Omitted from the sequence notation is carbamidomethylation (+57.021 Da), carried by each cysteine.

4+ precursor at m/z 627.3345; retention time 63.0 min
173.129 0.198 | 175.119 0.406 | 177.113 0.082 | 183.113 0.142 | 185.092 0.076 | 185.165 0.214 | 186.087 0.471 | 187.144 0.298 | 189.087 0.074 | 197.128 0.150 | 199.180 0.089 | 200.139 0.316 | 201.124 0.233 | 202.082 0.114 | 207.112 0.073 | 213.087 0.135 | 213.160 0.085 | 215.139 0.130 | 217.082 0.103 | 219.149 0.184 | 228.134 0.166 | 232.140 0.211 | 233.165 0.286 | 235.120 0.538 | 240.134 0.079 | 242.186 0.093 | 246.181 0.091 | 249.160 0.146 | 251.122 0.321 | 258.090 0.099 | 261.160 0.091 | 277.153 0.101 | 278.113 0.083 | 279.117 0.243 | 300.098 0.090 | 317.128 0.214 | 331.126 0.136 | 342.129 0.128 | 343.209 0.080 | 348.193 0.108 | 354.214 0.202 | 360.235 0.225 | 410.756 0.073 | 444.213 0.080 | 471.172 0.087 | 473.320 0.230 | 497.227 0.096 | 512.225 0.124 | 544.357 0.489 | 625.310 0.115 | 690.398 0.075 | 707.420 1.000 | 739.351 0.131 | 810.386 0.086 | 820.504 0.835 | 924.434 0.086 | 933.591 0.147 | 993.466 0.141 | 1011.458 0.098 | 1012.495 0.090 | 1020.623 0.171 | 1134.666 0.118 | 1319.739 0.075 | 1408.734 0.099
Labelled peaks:
707.42: y6
820.50: y7
235.12: internal PH
544.36: y5
186.09: b2
175.12: y1
251.12: internal MF-CO
200.14: internal NL-CO
279.12: internal MF
201.12: internal SI
473.32: y4
360.24: y3
317.13: b3
232.14: y2
354.21: y6^2+
173.13: internal SI-CO
1020.62: y9
228.13: internal NL
197.13: internal VP
933.59: y8
249.16: internal IY-CO
183.11: internal SI-H2O
739.35: internal PHYNLN
512.23: internal PHYN
1134.67: y10
625.31: internal PHYNL
202.08: internal NS
348.19: internal IYA
277.15: internal IY
242.19: internal LK
300.10: b3-NH3
278.11: internal YN
343.21: y3-NH3
690.40: y6-NH3
1319.74: y12
410.76: y7^2+
Top candidate: NAMFVPHYNLNANSIIYALKGR [45%]; or NAMFVPHYNLNANSILYALKGR [45%]
Mass alone cannot separate the I and L versions.
Observed mass: 2505.309 Da

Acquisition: Enzymatic digestion was performed using trypsin. Dissociation method: HCD.